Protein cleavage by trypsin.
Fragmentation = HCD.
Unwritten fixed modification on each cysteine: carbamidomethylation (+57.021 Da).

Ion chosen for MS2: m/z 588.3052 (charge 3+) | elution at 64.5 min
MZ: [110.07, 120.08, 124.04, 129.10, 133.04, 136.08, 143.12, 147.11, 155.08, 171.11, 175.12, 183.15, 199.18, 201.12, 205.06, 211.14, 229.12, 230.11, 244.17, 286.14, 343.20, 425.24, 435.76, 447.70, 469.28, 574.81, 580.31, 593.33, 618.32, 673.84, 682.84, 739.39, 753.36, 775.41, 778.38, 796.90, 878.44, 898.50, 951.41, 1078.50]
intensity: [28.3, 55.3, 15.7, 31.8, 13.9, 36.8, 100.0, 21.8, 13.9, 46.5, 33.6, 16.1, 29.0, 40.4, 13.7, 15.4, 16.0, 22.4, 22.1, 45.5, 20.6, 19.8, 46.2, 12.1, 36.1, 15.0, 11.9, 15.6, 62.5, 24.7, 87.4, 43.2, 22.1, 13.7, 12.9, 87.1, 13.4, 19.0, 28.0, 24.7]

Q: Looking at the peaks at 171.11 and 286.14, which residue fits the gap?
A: Gap: 115.03 | Match: aspartate (D) | Residue mass: 115.03

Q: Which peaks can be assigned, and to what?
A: y1 +R 175.12, y7^2 435.76, y9^2 +YD 574.81, y10^2 +S 618.32, y11^2 +E 682.84, y12^2 +I 739.39, y13^2 +D 796.90, b2 +GL 171.11, b3 +D 286.14, y11-18^2 673.84, a2 143.12, int PL-28 183.15, int SL 201.12, int PL 211.14, int LD 229.12, immonium Y 136.08

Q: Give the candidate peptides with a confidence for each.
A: GLDIESYDSLERPLR - 0.99

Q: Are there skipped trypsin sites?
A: No.